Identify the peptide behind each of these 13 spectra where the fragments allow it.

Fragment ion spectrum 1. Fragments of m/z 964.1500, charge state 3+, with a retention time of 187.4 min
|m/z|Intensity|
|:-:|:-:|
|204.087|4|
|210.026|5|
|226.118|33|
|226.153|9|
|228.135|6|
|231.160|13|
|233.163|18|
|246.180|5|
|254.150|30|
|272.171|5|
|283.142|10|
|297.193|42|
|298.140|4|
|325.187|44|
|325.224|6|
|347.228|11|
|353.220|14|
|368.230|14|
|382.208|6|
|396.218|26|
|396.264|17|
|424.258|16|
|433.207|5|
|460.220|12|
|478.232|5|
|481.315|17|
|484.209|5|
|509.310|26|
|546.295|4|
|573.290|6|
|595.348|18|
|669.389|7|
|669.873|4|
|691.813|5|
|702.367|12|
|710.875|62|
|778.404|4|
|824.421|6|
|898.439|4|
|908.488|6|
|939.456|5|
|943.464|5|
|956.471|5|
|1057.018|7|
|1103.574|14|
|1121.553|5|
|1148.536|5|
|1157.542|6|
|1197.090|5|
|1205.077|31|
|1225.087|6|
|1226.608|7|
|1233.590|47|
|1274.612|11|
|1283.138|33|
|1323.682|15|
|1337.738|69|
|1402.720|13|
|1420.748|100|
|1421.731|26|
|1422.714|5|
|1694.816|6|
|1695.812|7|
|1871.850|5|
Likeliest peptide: APGVVGPAEADIDFDIIRNDNDTFTVK isolated at M+1 (highly likely)
Peaks accounted for:
1233.590 → y22++
325.187 → b4
297.193 → a4
1283.138 → y23++
226.118 → b3
1205.077 → y21++
254.150 → int PGV
595.348 → y5
424.258 → b5
1323.682 → y24-H2O++
353.220 → int PGVV
347.228 → y3
1274.612 → y23-NH3++
1225.087 → y22-NH3++
824.421 → y7
939.456 → y8
246.180 → y2
898.439 → y15-NH3++
778.404 → b9
298.140 → int PAE

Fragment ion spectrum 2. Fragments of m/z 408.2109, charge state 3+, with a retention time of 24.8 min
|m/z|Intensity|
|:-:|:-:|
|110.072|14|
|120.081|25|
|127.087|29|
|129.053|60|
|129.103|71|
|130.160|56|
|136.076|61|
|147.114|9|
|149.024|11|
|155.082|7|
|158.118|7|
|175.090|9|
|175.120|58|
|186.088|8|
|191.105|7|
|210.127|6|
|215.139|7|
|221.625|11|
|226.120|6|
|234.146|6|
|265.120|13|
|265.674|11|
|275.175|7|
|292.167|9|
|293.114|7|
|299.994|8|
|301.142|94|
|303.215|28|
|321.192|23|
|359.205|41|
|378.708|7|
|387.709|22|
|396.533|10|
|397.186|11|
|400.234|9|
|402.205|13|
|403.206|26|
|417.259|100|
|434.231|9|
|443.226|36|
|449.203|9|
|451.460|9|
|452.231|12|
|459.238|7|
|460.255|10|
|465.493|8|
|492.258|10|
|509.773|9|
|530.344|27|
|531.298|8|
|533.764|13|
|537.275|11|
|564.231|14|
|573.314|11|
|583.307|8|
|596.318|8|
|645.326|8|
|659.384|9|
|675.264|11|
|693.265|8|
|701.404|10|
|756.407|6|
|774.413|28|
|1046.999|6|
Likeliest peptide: RYEDEINKR (highly likely)
Peaks accounted for:
417.259 → y3
136.076 → imm Y
175.120 → y1
443.226 → y7-H2O++
774.413 → y6
303.215 → y2
530.344 → y4
321.192 → y5-H2O++
387.709 → y6++
533.764 → y8++
265.120 → int YE-CO
402.205 → prec-H2O+++
452.231 → y7++
265.674 → y4++
659.384 → y5
400.234 → y3-NH3
293.114 → int YE
378.708 → y6-H2O++
756.407 → y6-H2O

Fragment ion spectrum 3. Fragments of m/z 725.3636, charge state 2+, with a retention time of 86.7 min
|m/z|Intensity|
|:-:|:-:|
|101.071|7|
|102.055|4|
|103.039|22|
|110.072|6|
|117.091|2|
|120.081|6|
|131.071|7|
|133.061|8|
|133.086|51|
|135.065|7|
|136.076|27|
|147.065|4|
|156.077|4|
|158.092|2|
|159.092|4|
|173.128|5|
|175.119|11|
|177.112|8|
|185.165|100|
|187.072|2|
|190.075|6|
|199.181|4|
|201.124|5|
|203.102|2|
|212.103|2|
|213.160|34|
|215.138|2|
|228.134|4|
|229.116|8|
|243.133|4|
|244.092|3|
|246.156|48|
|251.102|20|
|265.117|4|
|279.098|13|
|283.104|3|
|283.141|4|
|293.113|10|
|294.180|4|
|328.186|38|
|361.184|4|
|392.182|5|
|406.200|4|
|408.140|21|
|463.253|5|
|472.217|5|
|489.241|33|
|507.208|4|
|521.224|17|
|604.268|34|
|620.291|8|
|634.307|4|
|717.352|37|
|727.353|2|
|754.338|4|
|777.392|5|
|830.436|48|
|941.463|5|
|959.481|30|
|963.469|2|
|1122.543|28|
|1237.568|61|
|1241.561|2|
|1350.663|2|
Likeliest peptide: VIDYELIDQDAR (almost certain)
Peaks accounted for:
185.165 → a2
1237.568 → y10
246.156 → y2
830.436 → y7
328.186 → b3
717.352 → y6
213.160 → b2
604.268 → y5
489.241 → y4
959.481 → y8
1122.543 → y9
136.076 → imm Y
408.140 → int DYE
251.102 → int DY-CO
521.224 → int IDYE
279.098 → int DY
175.119 → y1
293.113 → int YE
229.116 → int ID
620.291 → b5
101.071 → imm Q
201.124 → int ID-CO
472.217 → y4-NH3
941.463 → y8-H2O
392.182 → int IDY
361.184 → y3
243.133 → int EL
406.200 → int YEL
265.117 → int YE-CO
102.055 → imm E
244.092 → int DQ
215.138 → int EL-CO
1350.663 → y11
158.092 → y1-NH3
187.072 → int DA

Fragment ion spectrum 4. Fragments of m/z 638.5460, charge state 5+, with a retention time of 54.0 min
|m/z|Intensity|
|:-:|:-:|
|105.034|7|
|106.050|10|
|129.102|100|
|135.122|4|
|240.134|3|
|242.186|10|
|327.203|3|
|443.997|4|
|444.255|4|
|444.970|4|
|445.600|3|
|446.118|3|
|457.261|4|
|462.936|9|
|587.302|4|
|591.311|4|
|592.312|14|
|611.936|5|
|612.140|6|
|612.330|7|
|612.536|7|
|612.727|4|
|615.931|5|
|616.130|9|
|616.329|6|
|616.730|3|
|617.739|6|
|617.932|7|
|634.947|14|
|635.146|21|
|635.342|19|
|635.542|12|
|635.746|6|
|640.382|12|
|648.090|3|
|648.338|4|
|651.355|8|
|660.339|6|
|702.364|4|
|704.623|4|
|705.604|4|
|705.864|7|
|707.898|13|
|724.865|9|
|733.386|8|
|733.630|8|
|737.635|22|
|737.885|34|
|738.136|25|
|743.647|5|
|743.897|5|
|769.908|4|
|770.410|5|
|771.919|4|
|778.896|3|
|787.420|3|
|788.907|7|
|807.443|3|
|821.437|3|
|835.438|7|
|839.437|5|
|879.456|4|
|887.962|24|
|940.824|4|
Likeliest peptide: LKKTETQEKNTLPTKETIEQEKRSEIS (highly likely)
Peaks accounted for:
887.962 → y15++
635.146 → prec-NH3^5
635.342 → prec-NH3^5 isotope
634.947 → prec-H2O^5
592.312 → y15+++
707.898 → b12++
635.542 → prec-NH3^5 2nd isotope
242.186 → b2
106.050 → y1
616.130 → y26^5 isotope
724.865 → y12++
651.355 → b11++
788.907 → y13++
635.746 → prec-NH3^5 3rd isotope
616.329 → y26^5 2nd isotope
660.339 → y11++
615.931 → y26^5
839.437 → y14++
879.456 → y15-NH3++
591.311 → y5
327.203 → int PTK
787.420 → y20+++

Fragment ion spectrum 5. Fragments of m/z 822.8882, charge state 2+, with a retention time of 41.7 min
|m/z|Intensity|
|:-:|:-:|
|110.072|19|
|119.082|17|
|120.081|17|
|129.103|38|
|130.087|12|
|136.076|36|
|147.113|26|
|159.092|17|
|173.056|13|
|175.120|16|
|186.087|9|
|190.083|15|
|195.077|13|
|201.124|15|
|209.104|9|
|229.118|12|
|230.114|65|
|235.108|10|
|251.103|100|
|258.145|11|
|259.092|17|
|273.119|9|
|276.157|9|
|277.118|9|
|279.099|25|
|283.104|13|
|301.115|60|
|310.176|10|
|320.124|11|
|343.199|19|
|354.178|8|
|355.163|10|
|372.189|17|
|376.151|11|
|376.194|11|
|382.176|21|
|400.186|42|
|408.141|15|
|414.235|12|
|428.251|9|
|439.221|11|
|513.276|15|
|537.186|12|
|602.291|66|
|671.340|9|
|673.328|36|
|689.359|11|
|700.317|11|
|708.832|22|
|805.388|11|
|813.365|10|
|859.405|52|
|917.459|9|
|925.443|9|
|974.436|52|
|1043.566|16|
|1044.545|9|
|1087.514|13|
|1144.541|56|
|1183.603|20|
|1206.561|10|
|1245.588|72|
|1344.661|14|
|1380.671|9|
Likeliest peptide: N[Deamidated]GQVTGIDWAPESNR (almost certain)
Peaks accounted for:
1245.588 → y11
602.291 → y5
301.115 → b3
1144.541 → y10
859.405 → y7
974.436 → y8
400.186 → b4
673.328 → y6
382.176 → b4-H2O
159.092 → imm W
372.189 → a4
175.120 → y1
201.124 → int VT
1344.661 → y12
173.056 → b2
283.104 → b3-H2O
1087.514 → y9
229.118 → int ID
258.145 → int VTG
376.194 → y3
671.340 → b7
273.119 → a3
186.087 → int GQ

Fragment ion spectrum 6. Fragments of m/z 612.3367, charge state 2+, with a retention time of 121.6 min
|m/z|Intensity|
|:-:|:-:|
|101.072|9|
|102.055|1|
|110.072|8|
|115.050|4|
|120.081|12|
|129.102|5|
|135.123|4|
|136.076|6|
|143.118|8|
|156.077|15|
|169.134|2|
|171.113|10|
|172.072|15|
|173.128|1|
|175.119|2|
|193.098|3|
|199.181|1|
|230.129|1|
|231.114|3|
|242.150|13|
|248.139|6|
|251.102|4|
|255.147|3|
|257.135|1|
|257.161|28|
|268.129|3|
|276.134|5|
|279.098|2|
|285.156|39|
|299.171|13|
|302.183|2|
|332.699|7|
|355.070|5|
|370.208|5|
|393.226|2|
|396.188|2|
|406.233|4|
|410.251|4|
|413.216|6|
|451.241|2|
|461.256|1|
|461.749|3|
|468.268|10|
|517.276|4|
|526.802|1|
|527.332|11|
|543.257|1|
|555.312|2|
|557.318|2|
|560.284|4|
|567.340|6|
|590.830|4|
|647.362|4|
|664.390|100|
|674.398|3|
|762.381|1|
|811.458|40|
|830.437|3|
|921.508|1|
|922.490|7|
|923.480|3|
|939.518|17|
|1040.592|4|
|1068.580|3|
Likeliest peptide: [Carbamyl]-AGLQFPVGRVH (almost certain)
Peaks accounted for:
664.390 → y6
811.458 → y7
285.156 → b3
257.161 → a3
939.518 → y8
172.072 → b2
156.077 → y1
299.171 → int GLQ
242.150 → int LQ
120.081 → imm F
171.113 → int GL
468.268 → y4
101.072 → imm Q
143.118 → int GL-CO
110.072 → imm H
332.699 → y6++
922.490 → y8-NH3
248.139 → int QF-CO
567.340 → y5
413.216 → b4
276.134 → int QF
410.251 → int PVGR
115.050 → b1
406.233 → y7++
647.362 → y6-NH3
560.284 → b5
461.749 → y8-NH3++
255.147 → y2
451.241 → y4-NH3
555.312 → y10++
396.188 → b4-NH3
526.802 → y9++
543.257 → b5-NH3

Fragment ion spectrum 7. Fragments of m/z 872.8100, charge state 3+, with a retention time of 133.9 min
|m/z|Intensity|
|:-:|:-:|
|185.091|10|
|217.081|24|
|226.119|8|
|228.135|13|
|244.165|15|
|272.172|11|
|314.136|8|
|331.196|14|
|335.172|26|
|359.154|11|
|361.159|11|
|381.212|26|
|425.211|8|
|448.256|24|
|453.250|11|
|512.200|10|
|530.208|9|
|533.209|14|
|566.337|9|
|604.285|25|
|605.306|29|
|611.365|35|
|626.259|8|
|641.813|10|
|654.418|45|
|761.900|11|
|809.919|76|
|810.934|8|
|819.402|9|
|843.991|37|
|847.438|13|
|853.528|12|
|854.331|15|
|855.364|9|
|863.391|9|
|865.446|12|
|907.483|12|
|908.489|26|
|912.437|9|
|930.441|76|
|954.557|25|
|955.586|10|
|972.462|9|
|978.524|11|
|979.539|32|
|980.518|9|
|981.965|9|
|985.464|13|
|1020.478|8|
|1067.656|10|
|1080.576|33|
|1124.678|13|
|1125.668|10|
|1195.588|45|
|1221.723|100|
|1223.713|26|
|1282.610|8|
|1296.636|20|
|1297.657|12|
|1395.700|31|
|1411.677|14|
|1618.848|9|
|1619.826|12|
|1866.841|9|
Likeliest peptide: THSPPGPQQPPASLPGLTAQPLLSPK (highly likely)
Peaks accounted for:
1221.723 → y12
930.441 → b9
1195.588 → b12
654.418 → y6
843.991 → y17++
611.365 → y12++
1395.700 → b14
605.306 → int PPGPQQ
954.557 → y9
244.165 → y2
331.196 → y3
1124.678 → y11
853.528 → y8
641.813 → b13++
1067.656 → y10
912.437 → b9-H2O
1282.610 → b13

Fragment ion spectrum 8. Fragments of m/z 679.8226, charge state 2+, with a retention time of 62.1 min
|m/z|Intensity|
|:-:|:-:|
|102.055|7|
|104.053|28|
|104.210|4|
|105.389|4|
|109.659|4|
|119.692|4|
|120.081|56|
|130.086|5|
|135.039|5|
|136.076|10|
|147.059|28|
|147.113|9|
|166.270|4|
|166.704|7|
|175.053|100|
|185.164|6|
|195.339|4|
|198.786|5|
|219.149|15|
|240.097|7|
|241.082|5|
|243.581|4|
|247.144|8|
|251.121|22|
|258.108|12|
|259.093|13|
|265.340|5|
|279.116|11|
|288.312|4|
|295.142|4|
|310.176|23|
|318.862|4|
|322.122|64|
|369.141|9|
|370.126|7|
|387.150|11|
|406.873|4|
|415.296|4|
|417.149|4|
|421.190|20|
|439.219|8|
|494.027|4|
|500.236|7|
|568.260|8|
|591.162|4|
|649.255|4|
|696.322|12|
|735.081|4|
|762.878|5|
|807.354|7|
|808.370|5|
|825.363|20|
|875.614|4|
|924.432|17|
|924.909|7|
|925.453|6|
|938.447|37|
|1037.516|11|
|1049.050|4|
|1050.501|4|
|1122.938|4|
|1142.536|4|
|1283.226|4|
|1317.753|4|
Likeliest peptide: [Carbamyl]-MFVLEQEEYK (almost certain)
Peaks accounted for:
175.053 → b1
322.122 → b2
120.081 → imm F
938.447 → y7
104.053 → imm M
147.059 → a1
310.176 → y2
825.363 → y6
421.190 → b3
219.149 → int FV-CO
259.093 → int EE
258.108 → int EQ
696.322 → y5
1037.516 → y8
387.150 → int EQE
136.076 → imm Y
369.141 → int EQE-H2O
147.113 → y1
247.144 → int FV
439.219 → y3
568.260 → y4
500.236 → int LEQE
807.354 → y6-H2O
240.097 → int EQ-H2O
102.055 → imm E
130.086 → y1-NH3
241.082 → int EE-H2O

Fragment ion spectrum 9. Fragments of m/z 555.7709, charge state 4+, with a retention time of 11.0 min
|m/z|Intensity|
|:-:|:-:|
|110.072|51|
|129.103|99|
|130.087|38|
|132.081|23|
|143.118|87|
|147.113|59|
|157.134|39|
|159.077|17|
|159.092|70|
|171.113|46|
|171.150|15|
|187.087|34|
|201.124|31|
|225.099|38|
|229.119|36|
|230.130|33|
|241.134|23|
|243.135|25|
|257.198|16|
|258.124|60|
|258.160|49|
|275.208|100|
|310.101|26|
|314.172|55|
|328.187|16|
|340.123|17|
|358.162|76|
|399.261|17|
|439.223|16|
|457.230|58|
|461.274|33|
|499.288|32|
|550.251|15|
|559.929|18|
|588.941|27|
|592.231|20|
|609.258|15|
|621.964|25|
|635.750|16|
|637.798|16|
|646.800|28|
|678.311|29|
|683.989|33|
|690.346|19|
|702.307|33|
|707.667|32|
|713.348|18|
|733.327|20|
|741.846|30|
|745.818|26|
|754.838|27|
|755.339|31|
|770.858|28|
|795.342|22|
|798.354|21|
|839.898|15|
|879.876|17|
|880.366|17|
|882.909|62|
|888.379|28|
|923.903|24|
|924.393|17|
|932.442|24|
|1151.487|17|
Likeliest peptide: VAWVSHDSTVC[Carbamidomethyl]LADADKKM[Oxidation]A (highly likely)
Peaks accounted for:
143.118 → a2
159.092 → imm W
882.909 → y16++
110.072 → imm H
171.113 → b2
683.989 → y18+++
707.667 → y19+++
770.858 → y14++
588.941 → y16+++
621.964 → y17+++
932.442 → y17++
713.348 → y13++
559.929 → y15+++

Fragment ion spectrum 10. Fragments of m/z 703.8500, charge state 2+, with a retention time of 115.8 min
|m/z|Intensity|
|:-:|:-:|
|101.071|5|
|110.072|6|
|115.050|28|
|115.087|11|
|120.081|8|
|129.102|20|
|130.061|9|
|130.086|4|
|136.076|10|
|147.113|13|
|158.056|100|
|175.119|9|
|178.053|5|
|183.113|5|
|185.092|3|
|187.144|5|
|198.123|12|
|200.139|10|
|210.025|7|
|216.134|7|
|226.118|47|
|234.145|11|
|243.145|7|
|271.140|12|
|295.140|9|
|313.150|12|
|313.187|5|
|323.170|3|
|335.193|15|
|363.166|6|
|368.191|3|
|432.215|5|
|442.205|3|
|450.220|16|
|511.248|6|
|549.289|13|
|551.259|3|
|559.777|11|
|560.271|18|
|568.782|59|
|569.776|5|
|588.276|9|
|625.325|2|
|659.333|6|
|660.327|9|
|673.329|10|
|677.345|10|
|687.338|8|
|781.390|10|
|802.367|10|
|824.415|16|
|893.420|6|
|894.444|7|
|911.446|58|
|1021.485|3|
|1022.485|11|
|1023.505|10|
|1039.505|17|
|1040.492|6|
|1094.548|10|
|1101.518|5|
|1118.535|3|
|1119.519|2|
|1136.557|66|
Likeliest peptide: [Carbamyl]-NLPQSFQVDTSK (almost certain)
Peaks accounted for:
158.056 → b1
1136.557 → y10
568.782 → y10++
911.446 → y8
226.118 → int PQ
129.102 → y1-H2O
560.271 → y10-NH3++
1039.505 → y9
450.220 → y4
824.415 → y7
335.193 → y3
147.113 → y1
549.289 → y5
198.123 → int PQ-CO
313.150 → int PQS
271.140 → b2
1022.485 → y9-NH3
559.777 → y10-H2O++
234.145 → y2
677.345 → y6
588.276 → int PQSFQ
295.140 → int PQS-H2O
130.061 → a1
120.081 → imm F
243.145 → a2
216.134 → y2-H2O
511.248 → y9-H2O++
363.166 → int QSF
659.333 → y6-H2O
101.071 → imm Q
130.086 → y1-NH3
1021.485 → y9-H2O
368.191 → b3
625.325 → y11++

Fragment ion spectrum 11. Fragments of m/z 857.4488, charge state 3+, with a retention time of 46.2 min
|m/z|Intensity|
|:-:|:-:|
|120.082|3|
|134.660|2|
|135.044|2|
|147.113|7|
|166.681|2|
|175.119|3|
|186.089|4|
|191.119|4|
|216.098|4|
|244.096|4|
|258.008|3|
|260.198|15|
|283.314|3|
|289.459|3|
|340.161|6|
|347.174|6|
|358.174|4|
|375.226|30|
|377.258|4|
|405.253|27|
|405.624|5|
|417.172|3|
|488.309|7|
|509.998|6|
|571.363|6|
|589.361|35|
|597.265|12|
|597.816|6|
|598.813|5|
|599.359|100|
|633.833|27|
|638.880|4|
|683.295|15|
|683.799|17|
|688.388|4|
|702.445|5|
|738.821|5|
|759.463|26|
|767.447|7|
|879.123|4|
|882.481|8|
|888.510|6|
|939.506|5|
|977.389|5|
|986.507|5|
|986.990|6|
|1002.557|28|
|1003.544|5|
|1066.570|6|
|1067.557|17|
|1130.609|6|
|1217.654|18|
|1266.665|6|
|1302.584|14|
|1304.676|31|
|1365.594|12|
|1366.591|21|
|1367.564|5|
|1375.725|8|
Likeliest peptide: PPPPPIPAN[Deamidated]GQQASSQNEGLTIDLK (almost certain)
Peaks accounted for:
599.359 → b6
589.361 → y5
1304.676 → y12
375.226 → y3
1002.557 → y9
405.253 → int PPPI
759.463 → y7
1217.654 → y11
1067.557 → b11
260.198 → y2
597.265 → int PAN[Deamidated]GQQ
882.481 → b9
1375.725 → y13
488.309 → y4
147.113 → y1
767.447 → b8
888.510 → y8
1130.609 → y10
571.363 → a6
1266.665 → b13
986.507 → y19++
702.445 → y6
939.506 → b10
186.089 → int GQ
216.098 → int SQ
244.096 → int NE
417.172 → int SSQN

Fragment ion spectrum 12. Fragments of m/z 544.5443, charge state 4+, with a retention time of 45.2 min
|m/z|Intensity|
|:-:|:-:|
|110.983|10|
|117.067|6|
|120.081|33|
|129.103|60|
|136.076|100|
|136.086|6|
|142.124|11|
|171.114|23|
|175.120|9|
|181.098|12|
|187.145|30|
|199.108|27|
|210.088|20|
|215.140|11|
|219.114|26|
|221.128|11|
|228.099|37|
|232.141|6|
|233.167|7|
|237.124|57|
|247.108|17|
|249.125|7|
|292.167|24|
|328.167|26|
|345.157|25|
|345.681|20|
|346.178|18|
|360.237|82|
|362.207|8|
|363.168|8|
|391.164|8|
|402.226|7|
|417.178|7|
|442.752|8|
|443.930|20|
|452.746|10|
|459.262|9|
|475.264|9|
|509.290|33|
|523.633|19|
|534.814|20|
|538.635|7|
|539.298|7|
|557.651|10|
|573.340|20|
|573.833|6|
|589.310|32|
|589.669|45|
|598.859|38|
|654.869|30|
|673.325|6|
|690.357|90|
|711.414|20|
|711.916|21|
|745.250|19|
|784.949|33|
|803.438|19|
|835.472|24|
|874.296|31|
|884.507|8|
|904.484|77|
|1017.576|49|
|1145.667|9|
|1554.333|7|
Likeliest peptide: AVDKSTGKENKITITNDKGR (highly likely)
Peaks accounted for:
690.357 → y6
360.237 → y3
904.484 → y8
1017.576 → y9
509.290 → y9++
784.949 → b15-H2O++
589.310 → y5
199.108 → b4-NH3++
171.114 → b2
573.340 → y10++
345.681 → y6++
803.438 → y7
452.746 → y8++
175.120 → y1
475.264 → y4
1145.667 → y10
402.226 → y7++
673.325 → y6-NH3
232.141 → y2

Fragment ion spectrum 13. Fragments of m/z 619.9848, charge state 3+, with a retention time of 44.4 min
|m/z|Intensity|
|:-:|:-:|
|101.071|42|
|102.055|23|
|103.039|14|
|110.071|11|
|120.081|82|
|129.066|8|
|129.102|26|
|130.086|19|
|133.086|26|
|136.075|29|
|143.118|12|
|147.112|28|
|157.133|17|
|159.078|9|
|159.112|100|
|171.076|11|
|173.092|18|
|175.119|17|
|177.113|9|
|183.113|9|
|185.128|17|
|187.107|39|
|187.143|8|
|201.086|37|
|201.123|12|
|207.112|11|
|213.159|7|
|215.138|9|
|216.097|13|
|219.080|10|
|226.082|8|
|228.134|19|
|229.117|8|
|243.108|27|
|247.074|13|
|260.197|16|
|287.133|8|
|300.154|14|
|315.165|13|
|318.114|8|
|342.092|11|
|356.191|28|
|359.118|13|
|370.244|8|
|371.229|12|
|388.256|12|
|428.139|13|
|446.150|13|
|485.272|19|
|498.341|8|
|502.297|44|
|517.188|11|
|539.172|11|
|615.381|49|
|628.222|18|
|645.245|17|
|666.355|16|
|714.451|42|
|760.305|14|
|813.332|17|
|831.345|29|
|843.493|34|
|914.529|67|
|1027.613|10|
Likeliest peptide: SVQNDSQ[Deamidated]AIAEVLNQLK (about even); alternatively SVQN[Deamidated]DSQAIAEVLNQLK (about even)
Same sequence; the site is what is uncertain.
Peaks accounted for (best match):
159.112 → a2
914.529 → y8
615.381 → y5
502.297 → y4
101.071 → imm Q
714.451 → y6
187.107 → b2
201.086 → int Q[Deamidated]A
843.493 → y7
831.345 → b8
356.191 → int LNQ
147.112 → y1
243.108 → int QN
129.102 → y1-H2O
102.055 → imm E
228.134 → int VQ
130.086 → y1-NH3
485.272 → y4-NH3
173.092 → int Q[Deamidated]A-CO
813.332 → b8-H2O
157.133 → int AI-CO
185.128 → int AI
260.197 → y2
760.305 → b7
300.154 → int AEV
315.165 → b3
446.150 → int NDSQ[Deamidated]
201.123 → int EV-CO
371.229 → y3-NH3
388.256 → y3
1027.613 → y9
229.117 → int EV
370.244 → y3-H2O
213.159 → int VL

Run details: Organism(s): Homo sapiens. Ions fragmented via HCD.